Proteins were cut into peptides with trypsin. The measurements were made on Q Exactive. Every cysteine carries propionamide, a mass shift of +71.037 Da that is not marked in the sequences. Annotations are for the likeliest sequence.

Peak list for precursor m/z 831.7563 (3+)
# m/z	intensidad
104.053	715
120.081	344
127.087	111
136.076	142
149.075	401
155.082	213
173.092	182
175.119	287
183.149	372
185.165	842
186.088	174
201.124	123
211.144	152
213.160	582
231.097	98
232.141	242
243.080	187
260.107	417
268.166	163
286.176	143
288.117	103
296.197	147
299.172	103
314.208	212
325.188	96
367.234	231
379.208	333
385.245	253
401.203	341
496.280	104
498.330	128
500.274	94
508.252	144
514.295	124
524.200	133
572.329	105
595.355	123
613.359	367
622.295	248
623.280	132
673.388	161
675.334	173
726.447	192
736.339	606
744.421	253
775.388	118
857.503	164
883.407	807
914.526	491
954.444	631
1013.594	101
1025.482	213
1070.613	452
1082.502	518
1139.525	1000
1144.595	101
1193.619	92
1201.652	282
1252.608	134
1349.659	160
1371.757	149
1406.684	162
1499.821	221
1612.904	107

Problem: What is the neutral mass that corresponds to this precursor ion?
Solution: 2492.247 Da, i.e. (m/z − 1.00728) × 3.

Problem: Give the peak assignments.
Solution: y_1 +R 175.119; y_2 +G 232.141; y_3 +F 379.208; y_4 +E 508.252; y_5 +N 622.295; y_6 +N 736.339; y_7 +F 883.407; y_8 +A 954.444; y_9 +A 1025.482; y_10 +G 1082.502; y_11 +G 1139.525; y_12 +L 1252.608; y_13 +P 1349.659; y_13²⁺ 675.334; y_14 +G 1406.684; b_2 +IV 213.160; b_3 +T 314.208; b_4 +A 385.245; b_5 +L 498.330; b_6 +D 613.359; b_7 +I 726.447; b_11 1144.595; b_3-H2O 296.197; b_4-H2O 367.234; a_2 185.165; int(GP-CO) 127.087; int(GP) 155.082; int(TA) 173.092; int(PL-CO) 183.149; int(GGA) 186.088; int(VT) 201.124; int(PL) 211.144; int(TE) 231.097; int(GPL) 268.166; int(TAL) 286.176; int(TEG) 288.117; int(LGGA) 299.172; int(GPLG) 325.188; int(TALD) 401.203; imm M 104.053; imm F 120.081

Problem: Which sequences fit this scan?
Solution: IVTALDIMTEGPLGGAAFNNEFGR
Estimated probability: 0.99

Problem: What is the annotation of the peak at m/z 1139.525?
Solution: Ion y_11 is the peak at m/z 1139.525: the last 11 residues (GGAAFNNEFGR), charge 1+.

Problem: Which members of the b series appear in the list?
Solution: b2, b3, b4, b5, b6, b7 and b11.

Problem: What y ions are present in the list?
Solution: y1, y2, y3, y4, y5, y6, y7, y8, y9, y10, y11, y12, y13 and y14.